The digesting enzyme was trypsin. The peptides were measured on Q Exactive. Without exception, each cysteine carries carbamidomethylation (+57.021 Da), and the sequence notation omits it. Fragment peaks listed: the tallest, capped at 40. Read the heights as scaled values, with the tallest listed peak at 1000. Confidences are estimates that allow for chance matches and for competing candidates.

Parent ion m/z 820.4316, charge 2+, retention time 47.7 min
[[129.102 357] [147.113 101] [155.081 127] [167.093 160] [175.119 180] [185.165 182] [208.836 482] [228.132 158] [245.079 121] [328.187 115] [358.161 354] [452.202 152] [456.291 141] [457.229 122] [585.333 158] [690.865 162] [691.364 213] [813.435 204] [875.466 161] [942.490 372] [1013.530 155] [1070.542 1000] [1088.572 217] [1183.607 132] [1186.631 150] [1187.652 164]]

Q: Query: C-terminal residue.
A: R, that is, arginine.

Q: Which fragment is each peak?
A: y1 = 175.119, a2 = 185.165, int. DE = 245.079, b3 = 328.187, int. LDE = 358.161, y4 = 456.291, b4 = 457.229, y5 = 585.333, y7 = 813.435, y8 = 942.490, y9 = 1013.530, y10 = 1070.542

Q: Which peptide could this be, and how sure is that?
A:
  VLDELGAELDEPIAR: 99%

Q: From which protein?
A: Phosphoesterase, RecJ-like protein (RAM_32450, A0A9R0P279), residues 144 to 158.

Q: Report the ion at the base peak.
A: m/z 1070.542 is y10: the last 10 residues (GAELDEPIAR), charge 1+.

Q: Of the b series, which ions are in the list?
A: b3 and b4.

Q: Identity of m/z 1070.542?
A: The annotation at m/z 1070.542 is y10, which stands for the last 10 residues (GAELDEPIAR), charge 1+.